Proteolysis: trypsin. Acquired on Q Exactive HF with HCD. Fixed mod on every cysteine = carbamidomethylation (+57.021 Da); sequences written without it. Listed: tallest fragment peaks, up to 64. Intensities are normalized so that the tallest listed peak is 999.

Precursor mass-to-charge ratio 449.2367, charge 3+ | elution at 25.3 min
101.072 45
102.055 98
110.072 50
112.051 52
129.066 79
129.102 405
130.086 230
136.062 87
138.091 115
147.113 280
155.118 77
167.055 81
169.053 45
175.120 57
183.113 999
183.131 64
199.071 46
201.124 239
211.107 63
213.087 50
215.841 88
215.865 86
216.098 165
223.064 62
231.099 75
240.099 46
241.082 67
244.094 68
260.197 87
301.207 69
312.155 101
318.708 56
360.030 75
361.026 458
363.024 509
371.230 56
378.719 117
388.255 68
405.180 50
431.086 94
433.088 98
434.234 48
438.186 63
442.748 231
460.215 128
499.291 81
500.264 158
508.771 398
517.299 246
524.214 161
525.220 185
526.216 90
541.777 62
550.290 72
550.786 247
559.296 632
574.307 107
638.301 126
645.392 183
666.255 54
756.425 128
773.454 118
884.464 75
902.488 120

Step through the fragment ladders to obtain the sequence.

Since the precursor at m/z 449.2367 has charge 3+, its neutral mass is 1344.688 Da.

Series: y; read from: C-terminus; start: water plus a proton (19.018):
y1 147.113: +128.095 = K
y2 260.197: +113.084 = L/I
y3 388.255: +128.058 = Q
y4 517.299: +129.044 = E
y5 645.392: +128.093 = K
y6 773.454: +128.062 = Q
y7 902.488: +129.034 = E
Gap from the last y ion to MH+: 443.21 = a gap (residues unknown)

These steps get as far as <gap 443.21>EQKEQLK, leaving the gaps open. L is written for L/I.

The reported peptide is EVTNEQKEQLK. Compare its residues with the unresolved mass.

EVTN weighs 443.202, for the gap of 443.21.
The whole peptide comes to 1344.689 Da, against 1344.688 measured.

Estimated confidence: secure
Marked peaks: 147.113 y1, 260.197 y2, 388.255 y3, 517.299 y4, 645.392 y5, 773.454 y6, 902.488 y7, 508.771 y8++, 559.296 y9++, 129.102 y1-H2O, 130.086 y1-NH3, 371.230 y3-NH3, 499.291 y4-H2O, 500.264 y4-NH3, 756.425 y6-NH3, 378.719 y6-NH3++, 442.748 y7-H2O++, 550.290 y9-H2O++, 550.786 y9-NH3++, 211.107 b2-H2O, 312.155 b3-H2O, 102.055 a1, 201.124 a2, 216.098 internal-TN, 244.094 internal-NE, 101.072 imm Q